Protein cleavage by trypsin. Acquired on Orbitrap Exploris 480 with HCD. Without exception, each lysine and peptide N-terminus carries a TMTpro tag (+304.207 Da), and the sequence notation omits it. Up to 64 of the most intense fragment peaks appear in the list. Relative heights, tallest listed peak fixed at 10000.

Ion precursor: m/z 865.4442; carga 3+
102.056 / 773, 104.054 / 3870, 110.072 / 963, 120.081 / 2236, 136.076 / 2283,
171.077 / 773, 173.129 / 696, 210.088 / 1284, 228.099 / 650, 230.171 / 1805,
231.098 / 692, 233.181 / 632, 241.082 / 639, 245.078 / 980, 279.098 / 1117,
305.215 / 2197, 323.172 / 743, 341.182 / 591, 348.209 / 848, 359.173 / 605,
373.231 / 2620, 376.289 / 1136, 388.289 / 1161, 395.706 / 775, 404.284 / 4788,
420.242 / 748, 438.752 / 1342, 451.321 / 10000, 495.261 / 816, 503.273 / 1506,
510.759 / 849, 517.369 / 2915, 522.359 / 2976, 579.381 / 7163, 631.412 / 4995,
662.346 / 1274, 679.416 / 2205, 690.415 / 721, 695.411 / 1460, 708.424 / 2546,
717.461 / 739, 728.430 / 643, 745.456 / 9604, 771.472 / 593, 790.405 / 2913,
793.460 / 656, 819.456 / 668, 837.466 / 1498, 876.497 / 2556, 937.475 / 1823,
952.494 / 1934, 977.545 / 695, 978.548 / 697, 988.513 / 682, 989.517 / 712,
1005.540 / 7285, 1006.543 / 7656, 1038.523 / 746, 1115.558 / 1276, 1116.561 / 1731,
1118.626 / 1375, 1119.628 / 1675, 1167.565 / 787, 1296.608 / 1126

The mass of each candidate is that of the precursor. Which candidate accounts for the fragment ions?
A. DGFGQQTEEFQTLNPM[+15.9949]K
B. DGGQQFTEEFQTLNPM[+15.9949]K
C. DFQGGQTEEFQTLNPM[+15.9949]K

Select B (DGGQQFTEEFQTLNPM[+15.9949]K). Matches among the b and y ions: 8 for A, 10 for B and 8 for C.

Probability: 99%
Peaks accounted for: {"immonium E": 102.056, "immonium M": 104.054, "immonium F": 120.081, "tag ion": 305.215, "y3^2": 348.209, "b1": 420.242, "y1": 451.321, "y3-64": 631.412, "b4": 662.346, "y3": 695.411, "y4-64": 745.456, "b5": 790.405, "b6": 937.475, "b7": 1038.523, "b8": 1167.565, "b9": 1296.608}